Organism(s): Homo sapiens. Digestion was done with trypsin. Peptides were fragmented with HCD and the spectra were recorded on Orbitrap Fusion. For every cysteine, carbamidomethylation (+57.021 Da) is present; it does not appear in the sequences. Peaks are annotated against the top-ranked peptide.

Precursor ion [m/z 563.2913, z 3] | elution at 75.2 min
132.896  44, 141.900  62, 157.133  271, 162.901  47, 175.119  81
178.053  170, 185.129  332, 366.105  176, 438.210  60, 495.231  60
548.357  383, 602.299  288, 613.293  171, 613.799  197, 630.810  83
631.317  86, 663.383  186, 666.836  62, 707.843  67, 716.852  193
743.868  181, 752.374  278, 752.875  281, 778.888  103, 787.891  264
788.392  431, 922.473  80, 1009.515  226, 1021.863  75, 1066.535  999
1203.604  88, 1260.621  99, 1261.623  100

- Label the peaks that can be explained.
    157.13 a(2)
  175.12 y(1)
  185.13 b(2)
  548.36 y(4)
  602.30 y(10)^2
  630.81 y(11)^2
  631.32 y(11)^2 M+1
  663.38 y(5)
  707.84 y(13)-H2O^2
  716.85 y(13)^2
  743.87 y(14)-NH3^2
  752.37 y(14)^2
  752.88 y(14)^2 M+1
  778.89 y(15)-H2O^2
  787.89 y(15)^2
  788.39 y(15)^2 M+1
  922.47 y(7)
  1009.52 y(8)
  1066.54 y(9)
  1203.60 y(10)
  1260.62 y(11)
  1261.62 y(11) M+1

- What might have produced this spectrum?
  IAATAGHGSCVDFLIR 99%

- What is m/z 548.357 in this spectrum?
  That's y(4) at m/z 548.357, in other words the last 4 residues (FLIR), charge 1+.

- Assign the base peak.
  m/z 1066.535 corresponds to y(9), i.e. the last 9 residues (GSCVDFLIR), charge 1+.

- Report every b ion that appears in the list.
  b2.